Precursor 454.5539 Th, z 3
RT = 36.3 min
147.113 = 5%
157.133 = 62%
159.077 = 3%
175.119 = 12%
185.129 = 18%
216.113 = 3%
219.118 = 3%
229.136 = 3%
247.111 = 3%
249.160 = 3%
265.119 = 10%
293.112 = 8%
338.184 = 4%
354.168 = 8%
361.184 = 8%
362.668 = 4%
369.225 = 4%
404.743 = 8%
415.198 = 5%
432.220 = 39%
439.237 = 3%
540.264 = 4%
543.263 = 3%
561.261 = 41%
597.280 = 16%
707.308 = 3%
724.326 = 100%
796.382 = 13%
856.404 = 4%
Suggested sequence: (-17.03)-QQELRYEQER, likely
Observed mass: 1360.640 Da
Assigned peaks:
147.113 = 5% ?
157.133 = 62% ?
159.077 = 3% ?
175.119 = 12% y(1)
185.129 = 18% ?
216.113 = 3% ?
219.118 = 3% ?
229.136 = 3% ?
247.111 = 3% ?
249.160 = 3% ?
265.119 = 10% int. YE-CO
293.112 = 8% int. YE
338.184 = 4% ?
354.168 = 8% ?
361.184 = 8% ?
362.668 = 4% y(5)++
369.225 = 4% ?
404.743 = 8% ?
415.198 = 5% y(3)-NH3
432.220 = 39% y(3)
439.237 = 3% ?
540.264 = 4% ?
543.263 = 3% ?
561.261 = 41% y(4)
597.280 = 16% ?
707.308 = 3% y(5)-NH3
724.326 = 100% y(5)
796.382 = 13% ?
856.404 = 4% ?

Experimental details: Species: Mus musculus. The proteins underwent trypsin digestion. Acquisition details: instrument Orbitrap Exploris 480, fragmentation HCD.